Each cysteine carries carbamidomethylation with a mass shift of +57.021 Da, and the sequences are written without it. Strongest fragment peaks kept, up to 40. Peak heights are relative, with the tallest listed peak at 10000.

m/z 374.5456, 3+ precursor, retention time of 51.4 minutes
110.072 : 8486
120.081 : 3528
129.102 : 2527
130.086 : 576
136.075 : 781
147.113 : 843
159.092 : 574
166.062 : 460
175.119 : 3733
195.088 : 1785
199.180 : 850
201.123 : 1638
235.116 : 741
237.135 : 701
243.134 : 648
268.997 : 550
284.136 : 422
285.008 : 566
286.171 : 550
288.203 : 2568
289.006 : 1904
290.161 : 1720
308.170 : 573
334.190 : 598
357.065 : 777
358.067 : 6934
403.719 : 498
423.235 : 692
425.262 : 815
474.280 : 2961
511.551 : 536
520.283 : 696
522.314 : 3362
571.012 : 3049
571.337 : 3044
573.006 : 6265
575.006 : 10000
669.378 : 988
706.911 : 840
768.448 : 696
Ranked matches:
  HGLKDPWLR (almost certain)
Modified residues: none
Formula: C52H80N16O12
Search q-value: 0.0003
Protein match: NADH dehydrogenase [ubiquinone] 1 beta subcomplex subunit 3 (725797, A0A7M7LK88)
Neutral mass: 1120.615 Da
Fragment annotation:
immonium H: 110.072
y1: 175.119
y4: 571.337
y3: 474.280
y2: 288.203
b2: 195.088
b3-H2O: 290.161
immonium W: 159.092
b3: 308.170
y4^2: 286.171
Looks chimeric with: LLEVFPHIR (3+, m/z 375.23): y3 425.262, y4 522.314, y5 669.378, y6 768.448

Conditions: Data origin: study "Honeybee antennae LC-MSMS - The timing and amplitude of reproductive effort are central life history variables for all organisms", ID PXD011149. Species of origin: Apis mellifera. Protein digestion was performed with trypsin. Mass spectrometer used: Q Exactive.